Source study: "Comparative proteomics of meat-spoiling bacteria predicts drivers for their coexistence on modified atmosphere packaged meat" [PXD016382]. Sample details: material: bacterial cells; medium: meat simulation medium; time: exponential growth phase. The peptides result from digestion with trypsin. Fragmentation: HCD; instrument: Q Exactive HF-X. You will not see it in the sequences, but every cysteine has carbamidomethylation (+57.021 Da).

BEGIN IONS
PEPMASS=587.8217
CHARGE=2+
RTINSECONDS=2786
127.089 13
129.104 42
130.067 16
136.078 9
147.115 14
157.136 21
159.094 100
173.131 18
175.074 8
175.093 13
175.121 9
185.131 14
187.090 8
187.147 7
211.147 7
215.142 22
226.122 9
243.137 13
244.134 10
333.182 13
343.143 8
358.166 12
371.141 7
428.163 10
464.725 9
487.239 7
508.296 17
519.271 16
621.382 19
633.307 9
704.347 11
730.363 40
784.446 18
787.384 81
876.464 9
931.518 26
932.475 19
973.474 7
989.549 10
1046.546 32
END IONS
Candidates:
1. KDFYLYIGR, probability 90%
Modified residues: none; Theoretical neutral mass: 1173.6182 Da; Share of listed intensity explained: 20%; Bond coverage: 6 of 8; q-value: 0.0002; From protein: Bacteriocin transport accessory protein (BTBSAS_310005, A0A2X0S3K6); Taxon: Brochothrix thermosphacta; Stretches of unproven order: Y6-G8
What each peak is: 136.078 is Imm-Y | 175.121 is y1 | 226.122 is b2-H2O | 244.134 is b2 | 508.296 is y4 | 621.382 is y5 | 784.446 is y6 | 931.518 is y7 | 1046.546 is y8